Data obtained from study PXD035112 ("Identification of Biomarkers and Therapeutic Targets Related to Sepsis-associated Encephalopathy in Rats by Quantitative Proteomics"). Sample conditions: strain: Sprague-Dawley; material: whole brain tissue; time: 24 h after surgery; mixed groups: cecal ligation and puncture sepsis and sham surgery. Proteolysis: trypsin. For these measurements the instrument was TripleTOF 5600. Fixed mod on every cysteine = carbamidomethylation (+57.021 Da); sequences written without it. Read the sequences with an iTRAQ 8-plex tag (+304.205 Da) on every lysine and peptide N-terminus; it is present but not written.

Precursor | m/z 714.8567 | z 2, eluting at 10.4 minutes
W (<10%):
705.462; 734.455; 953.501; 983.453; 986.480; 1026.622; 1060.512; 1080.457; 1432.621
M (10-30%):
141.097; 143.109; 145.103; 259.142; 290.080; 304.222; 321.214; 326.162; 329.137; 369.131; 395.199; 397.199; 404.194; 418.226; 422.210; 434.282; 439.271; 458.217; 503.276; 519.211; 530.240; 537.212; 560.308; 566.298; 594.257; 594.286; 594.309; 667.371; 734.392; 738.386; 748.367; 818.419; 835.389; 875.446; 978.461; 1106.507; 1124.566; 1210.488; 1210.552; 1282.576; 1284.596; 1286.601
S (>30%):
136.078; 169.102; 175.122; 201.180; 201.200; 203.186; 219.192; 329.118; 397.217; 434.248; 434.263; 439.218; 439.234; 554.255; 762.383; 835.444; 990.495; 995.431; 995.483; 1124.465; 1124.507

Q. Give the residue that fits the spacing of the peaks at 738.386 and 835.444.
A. That is a gap of 97.058, so it matches proline (P) (residue mass 97.053).

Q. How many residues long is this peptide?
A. 9 residues long.

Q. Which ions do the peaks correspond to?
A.
- y1+, 175.122
- y3+, 439.234
- y4+, 554.255
- y6+, 738.386
- y7+, 835.444
- y7++, 418.226
- y8+, 995.483
- b1+, 434.248
- b2+, 594.286
- b4+, 762.383
- b5+, 875.446
- b6+, 990.495
- y2-NH3+, 259.142
- y3-NH3+, 422.210
- y7-NH3+, 818.419
- y8-NH3+, 978.461
- a2+, 566.298
- a4+, 734.392
- imm(Y), 136.078

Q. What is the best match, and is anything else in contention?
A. ECPAIDYTR (99%)

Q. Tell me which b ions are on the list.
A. b1, b2, b4, b5 and b6.

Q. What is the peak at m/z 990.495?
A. The identity of the m/z 990.495 peak is b6+: the first 6 residues (ECPAID), charge 1+.